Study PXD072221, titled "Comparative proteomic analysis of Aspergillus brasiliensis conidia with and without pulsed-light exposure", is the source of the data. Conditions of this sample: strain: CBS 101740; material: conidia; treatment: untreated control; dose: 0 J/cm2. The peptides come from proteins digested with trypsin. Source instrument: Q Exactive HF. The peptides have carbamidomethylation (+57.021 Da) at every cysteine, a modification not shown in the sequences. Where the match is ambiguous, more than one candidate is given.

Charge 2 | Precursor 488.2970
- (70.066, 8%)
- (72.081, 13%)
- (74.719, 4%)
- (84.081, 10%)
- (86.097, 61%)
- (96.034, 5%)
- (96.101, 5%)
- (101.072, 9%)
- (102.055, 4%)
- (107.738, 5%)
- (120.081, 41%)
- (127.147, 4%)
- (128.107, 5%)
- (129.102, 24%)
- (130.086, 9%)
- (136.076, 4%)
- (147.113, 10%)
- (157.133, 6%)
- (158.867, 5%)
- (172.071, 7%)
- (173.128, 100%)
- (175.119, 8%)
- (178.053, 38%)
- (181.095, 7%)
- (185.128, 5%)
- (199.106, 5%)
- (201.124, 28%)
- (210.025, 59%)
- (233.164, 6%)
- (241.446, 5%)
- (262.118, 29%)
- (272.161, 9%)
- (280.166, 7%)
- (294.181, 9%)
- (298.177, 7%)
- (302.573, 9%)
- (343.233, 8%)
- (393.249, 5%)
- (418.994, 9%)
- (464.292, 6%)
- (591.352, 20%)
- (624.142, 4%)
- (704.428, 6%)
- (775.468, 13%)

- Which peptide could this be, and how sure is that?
  1) TVALPTVFK (99%)

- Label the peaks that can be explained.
  70.066 Imm-P
72.081 Imm-V
84.081 Imm-K-NH3
86.097 Imm-L/I
120.081 Imm-F
129.102 y1-H2O+
130.086 y1-NH3+
147.113 y1+
157.133 AL-CO internal
173.128 a2+
181.095 PT-H2O internal
185.128 AL internal
199.106 PT internal
201.124 b2+
272.161 b3+
280.166 PTV-H2O internal
294.181 y2+
298.177 PTV internal
393.249 y3+
464.292 b5-H2O+
591.352 y5+
704.428 y6+
775.468 y7+

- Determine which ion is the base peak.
  The ion a2+ accounts for m/z 173.128: the first 2 residues (TV), charge 1+, minus CO.

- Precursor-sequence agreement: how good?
  Error -0.6 ppm vs. calculated m/z 488.2973.

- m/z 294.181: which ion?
  Ion: y2+. m/z: 294.181. Corresponds to the last 2 residues (FK), charge 1+.